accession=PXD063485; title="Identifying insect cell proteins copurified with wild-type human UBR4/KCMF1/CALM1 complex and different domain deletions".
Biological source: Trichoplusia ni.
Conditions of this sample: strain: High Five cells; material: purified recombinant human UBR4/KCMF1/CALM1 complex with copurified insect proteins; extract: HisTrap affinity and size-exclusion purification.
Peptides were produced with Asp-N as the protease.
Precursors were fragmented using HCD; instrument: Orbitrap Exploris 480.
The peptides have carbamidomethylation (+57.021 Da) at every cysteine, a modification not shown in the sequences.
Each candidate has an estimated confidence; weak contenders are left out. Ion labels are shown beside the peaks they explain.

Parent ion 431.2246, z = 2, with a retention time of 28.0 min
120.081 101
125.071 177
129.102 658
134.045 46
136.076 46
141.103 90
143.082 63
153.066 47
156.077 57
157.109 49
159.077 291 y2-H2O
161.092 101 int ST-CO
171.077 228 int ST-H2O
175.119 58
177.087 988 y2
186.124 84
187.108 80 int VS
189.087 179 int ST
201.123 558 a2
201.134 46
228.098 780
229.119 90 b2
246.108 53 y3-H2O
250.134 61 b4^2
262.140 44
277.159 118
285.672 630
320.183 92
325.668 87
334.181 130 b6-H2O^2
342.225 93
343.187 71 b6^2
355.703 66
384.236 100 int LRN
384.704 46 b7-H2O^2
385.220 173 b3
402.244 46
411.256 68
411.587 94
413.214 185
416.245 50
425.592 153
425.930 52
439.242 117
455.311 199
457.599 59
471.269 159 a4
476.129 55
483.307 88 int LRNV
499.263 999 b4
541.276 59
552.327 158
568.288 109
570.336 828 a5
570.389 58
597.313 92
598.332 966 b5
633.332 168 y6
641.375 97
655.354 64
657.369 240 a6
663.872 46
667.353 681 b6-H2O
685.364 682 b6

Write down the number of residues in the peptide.
The peptide has 8 residues.

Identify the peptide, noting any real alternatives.
DLRNVSTG
Probability: 99%